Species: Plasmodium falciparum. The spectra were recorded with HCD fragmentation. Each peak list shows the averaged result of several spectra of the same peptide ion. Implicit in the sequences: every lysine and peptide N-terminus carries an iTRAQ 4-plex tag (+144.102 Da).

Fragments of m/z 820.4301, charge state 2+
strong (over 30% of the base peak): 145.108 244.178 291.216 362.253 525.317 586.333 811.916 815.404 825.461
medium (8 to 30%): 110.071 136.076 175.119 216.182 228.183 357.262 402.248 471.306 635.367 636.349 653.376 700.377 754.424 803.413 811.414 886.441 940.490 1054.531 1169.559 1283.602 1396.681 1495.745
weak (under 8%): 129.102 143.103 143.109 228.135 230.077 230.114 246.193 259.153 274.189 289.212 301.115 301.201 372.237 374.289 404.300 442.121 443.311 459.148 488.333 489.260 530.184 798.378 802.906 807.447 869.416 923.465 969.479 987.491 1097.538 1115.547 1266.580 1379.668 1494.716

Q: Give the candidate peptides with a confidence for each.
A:
#1 VINDNDATQYAK [0.99]

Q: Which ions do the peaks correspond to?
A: y1 (291.216), y2 (362.253), y3 (525.317), y4 (653.376), y5 (754.424), y6 (825.461), y7 (940.490), y8 (1054.531), y9 (1169.559), y10 (1283.602), y11 (1396.681), b1 (244.178), b2 (357.262), b3 (471.306), b4 (586.333), b5 (700.377), b6 (815.404), b7 (886.441), b8 (987.491), b9 (1115.547), y1-NH3 (274.189), y4-H2O (635.367), y4-NH3 (636.349), y6-H2O (807.447), y7-NH3 (923.465), y10-NH3 (1266.580), y11-NH3 (1379.668), b6-NH3 (798.378), b7-NH3 (869.416), b8-H2O (969.479), b9-H2O (1097.538), a1 (216.182), a3 (443.311), precursor-NH3 2+ (811.916), int(IN) (228.135), int(ND) (230.077), int(TQ) (230.114), int(NDA) (301.115), int(NDND) (459.148), immonium Y (136.076), whole tag (145.108)